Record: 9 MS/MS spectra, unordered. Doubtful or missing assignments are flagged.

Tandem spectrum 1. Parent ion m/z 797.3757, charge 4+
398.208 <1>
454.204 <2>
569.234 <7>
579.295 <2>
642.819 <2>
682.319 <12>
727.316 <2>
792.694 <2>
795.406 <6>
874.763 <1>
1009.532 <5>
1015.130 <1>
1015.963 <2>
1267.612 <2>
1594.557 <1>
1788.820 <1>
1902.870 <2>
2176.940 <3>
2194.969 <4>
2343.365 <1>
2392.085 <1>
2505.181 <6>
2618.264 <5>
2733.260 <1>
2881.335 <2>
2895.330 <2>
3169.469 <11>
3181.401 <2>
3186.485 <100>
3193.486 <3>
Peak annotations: 454.20: y3 | 569.23: y4 | 682.32: y5 | 795.41: y6 | 398.21: y6^2 | 1009.53: y7 | 642.82: y9^2 | 2895.33: y22 | 1788.82: b14 | 1902.87: b15 | 1015.96: b16^2 | 2392.09: b18 | 2505.18: b19 | 2618.26: b20 | 2733.26: b21 | 1267.61: y9-NH3 | 3186.49: precursor
Candidate peptides:
1. YKPVC[Carbamidomethyl]NQVEC[Carbamidomethyl]HPYLNQM[Oxidation]K[hydroxyisobutyryl]LLDFC[Carbamidomethyl]K (toss-up)
Measured neutral mass: 3185.474 Da

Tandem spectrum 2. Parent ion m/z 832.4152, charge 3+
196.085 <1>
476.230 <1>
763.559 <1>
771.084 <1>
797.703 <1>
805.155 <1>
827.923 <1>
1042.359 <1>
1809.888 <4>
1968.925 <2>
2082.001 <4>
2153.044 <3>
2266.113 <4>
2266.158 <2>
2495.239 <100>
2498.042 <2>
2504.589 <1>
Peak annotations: 1968.93: y16 | 2082.00: y17 | 2153.04: y18 | 2266.11: y19 | 2495.24: precursor
Candidate peptides:
1. TQIAIC[Carbamidomethyl]PNNHEVHIYEK[hydroxyisobutyryl]SGAK (long shot)
2. TQIAIC[Carbamidomethyl]PNNHEVHIYEKSGAK[hydroxyisobutyryl] (long shot)
The peaks do not settle the modification site.
Measured neutral mass: 2494.224 Da

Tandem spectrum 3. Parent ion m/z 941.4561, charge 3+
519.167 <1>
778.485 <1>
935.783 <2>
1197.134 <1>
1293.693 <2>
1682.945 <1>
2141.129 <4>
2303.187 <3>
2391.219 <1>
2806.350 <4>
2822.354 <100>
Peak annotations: 1293.69: y12 | 2141.13: y18 | 2391.22: y20 | 519.17: b5 | 935.78: precursor-NH3^3 | 2822.35: precursor
Candidate peptides:
1. SDDNSYDEK[hydroxyisobutyryl]YLIATSEQPIAALHR (long shot)
Measured neutral mass: 2821.346 Da

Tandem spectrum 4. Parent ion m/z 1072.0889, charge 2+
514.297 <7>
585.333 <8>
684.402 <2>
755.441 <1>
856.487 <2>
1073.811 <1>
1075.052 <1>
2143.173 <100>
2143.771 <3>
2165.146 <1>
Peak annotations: 514.30: y4 | 585.33: y5 | 684.40: y6 | 755.44: y7 | 856.49: y8 | 2143.17: precursor
Candidate peptides:
1. DFLAGGIAAAVSK[hydroxyisobutyryl]TAVAPIER (long shot)
Measured neutral mass: 2142.163 Da

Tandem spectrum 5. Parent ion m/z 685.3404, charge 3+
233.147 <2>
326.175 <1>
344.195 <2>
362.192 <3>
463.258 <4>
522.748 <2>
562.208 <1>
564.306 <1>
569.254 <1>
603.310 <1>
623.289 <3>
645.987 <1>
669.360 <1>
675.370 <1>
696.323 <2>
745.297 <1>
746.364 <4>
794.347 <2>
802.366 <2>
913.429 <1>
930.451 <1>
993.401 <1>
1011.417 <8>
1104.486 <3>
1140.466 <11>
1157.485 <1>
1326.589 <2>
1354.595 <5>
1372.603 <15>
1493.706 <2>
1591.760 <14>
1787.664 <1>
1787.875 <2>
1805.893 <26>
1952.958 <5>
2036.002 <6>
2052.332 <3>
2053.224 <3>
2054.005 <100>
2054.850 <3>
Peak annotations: 794.35: y6 | 522.75: y8^2 | 696.32: y11^2 | 1805.89: y14 | 1952.96: y15 | 463.26: b3 | 564.31: b4 | 1591.76: b13 | 1787.88: y14-H2O | 2054.01: precursor
Candidate peptides:
1. TFK[hydroxyisobutyryl]TVFAEHISDEC[Carbamidomethyl]KR (very likely)
Cleavages seen: 8 of 15
Species: Mus musculus
Measured neutral mass: 2052.999 Da

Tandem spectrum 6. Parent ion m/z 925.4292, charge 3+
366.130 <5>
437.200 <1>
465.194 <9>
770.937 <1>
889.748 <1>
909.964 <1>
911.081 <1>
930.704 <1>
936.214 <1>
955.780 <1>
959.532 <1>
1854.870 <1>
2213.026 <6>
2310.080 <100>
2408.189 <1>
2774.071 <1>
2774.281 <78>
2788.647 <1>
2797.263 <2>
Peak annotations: 2213.03: y18 | 2310.08: y19 | 366.13: b3 | 465.19: b4 | 437.20: a4 | 2774.28: precursor
Candidate peptides:
1. SYDVPPPPMEPDHPFYSNISK[hydroxyisobutyryl]DR (long shot)
Measured neutral mass: 2773.266 Da

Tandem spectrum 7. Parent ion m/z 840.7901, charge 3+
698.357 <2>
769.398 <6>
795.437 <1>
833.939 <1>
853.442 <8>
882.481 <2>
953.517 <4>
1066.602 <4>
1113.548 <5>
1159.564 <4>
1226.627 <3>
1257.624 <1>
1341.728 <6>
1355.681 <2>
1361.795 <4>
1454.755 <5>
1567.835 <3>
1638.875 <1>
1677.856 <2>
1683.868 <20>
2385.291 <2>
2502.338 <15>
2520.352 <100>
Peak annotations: 698.36: y5 | 769.40: y6 | 882.48: y7 | 953.52: y8 | 1066.60: y9 | 1361.80: y12 | 1159.56: b10 | 1355.68: b12 | 1454.76: b13 | 1567.84: b14 | 1638.88: b15 | 2520.35: precursor
Candidate peptides:
1. HPDEPVLLEEPVVLALAEK[Lactyl]HGR (toss-up)
Measured neutral mass: 2519.348 Da

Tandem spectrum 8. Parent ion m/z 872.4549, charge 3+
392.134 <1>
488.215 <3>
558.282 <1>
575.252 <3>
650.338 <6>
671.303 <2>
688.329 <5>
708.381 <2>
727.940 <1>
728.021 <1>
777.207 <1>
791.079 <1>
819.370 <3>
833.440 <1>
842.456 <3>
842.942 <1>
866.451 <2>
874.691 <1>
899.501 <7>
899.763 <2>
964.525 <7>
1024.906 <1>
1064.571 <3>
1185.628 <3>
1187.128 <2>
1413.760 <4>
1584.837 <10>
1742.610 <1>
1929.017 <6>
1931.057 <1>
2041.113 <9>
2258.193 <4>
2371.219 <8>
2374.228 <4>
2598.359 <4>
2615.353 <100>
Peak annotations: 1185.63: y10 | 650.34: y11^2 | 1584.84: y14 | 842.46: y15^2 | 964.53: y17^2 | 2041.11: y18 | 1064.57: y19^2 | 2371.22: y21 | 791.08: y21^3 | 488.22: b4 | 575.25: b5 | 688.33: b6 | 819.37: b7 | 833.44: y15-H2O^2 | 671.30: b6-NH3 | 866.45: precursor-H2O^3 | 2615.35: precursor
Candidate peptides:
1. LMNESLMLVTALNPHIGYDK[hydroxyisobutyryl]AAK (long shot)
Measured neutral mass: 2614.343 Da

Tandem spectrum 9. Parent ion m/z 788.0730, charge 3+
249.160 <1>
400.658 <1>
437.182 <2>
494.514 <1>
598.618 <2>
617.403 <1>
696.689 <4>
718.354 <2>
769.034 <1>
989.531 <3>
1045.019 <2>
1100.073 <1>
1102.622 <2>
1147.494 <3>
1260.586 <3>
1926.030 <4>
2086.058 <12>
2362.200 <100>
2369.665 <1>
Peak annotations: 617.40: y5 | 989.53: y8 | 1102.62: y9 | 1926.03: y15 | 2086.06: y16 | 1100.07: y17^2 | 437.18: b3 | 1147.49: b8 | 1260.59: b9 | 249.16: a2 | 2362.20: precursor
Candidate peptides:
1. YIC[Carbamidomethyl]QK[hydroxyisobutyryl]C[Carbamidomethyl]HAIIDEQPLIFK (toss-up)
Measured neutral mass: 2361.197 Da

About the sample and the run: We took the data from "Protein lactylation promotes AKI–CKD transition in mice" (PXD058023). Taxon: Mus musculus. Proteins were subjected to digestion with trypsin. Instrument of acquisition: timsTOF Pro. Fragments with a clear isotope pattern were recalculated as singly charged ions.